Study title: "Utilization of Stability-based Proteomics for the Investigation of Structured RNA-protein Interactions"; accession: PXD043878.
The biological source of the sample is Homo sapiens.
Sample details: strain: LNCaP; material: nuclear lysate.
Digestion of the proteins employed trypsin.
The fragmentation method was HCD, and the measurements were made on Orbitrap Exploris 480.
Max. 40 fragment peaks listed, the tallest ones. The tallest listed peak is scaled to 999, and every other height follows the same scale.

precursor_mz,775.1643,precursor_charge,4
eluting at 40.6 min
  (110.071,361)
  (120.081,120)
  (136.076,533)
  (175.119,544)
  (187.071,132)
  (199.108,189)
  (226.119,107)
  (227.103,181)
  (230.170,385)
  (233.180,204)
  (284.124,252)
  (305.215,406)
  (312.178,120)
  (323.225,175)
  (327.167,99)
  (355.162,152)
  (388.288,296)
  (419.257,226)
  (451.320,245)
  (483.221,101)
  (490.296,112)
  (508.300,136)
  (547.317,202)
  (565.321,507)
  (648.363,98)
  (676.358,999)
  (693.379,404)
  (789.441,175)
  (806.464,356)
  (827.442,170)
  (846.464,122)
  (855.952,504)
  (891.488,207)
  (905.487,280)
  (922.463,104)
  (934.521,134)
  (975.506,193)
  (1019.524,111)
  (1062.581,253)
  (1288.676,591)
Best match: [TMTpro]-NAGEIGEMK[TMTpro]DGVPEGAQLQGPVHR
Probability: 99%
Calculated mass: 3096.6272 Da; Precursor error: +0.3 ppm; Share of listed intensity explained: 75%; Bond coverage: 18 of 23; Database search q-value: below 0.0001; Protein: Isoform 2 of Y-box-binding protein 3 (YBX3, P16989-2); Taxon: Homo sapiens; Measured neutral mass: 3096.628 Da; Stretches of unproven order: M8-D10, P13-E14, G15-A16, P21-V22
Annotated peaks:
  (110.071,361) imm. H
  (120.081,120) unassigned
  (136.076,533) unassigned
  (175.119,544) y1
  (187.071,132) internal GE
  (199.108,189) internal PE-CO
  (226.119,107) unassigned
  (227.103,181) internal PE
  (230.170,385) unassigned
  (233.180,204) unassigned
  (284.124,252) internal PEG
  (305.215,406) whole tag
  (312.178,120) y2
  (323.225,175) unassigned
  (327.167,99) unassigned
  (355.162,152) internal PEGA
  (388.288,296) unassigned
  (419.257,226) b1
  (451.320,245) unassigned
  (483.221,101) internal PEGAQ
  (490.296,112) b2
  (508.300,136) y4
  (547.317,202) b3
  (565.321,507) y5
  (648.363,98) a4
  (676.358,999) b4
  (693.379,404) y6
  (789.441,175) b5
  (806.464,356) y7
  (827.442,170) b10(2+)
  (846.464,122) b6
  (855.952,504) b11(2+)
  (891.488,207) unassigned
  (905.487,280) b12(2+)
  (922.463,104) unassigned
  (934.521,134) y8
  (975.506,193) b7
  (1019.524,111) unassigned
  (1062.581,253) y10
  (1288.676,591) y12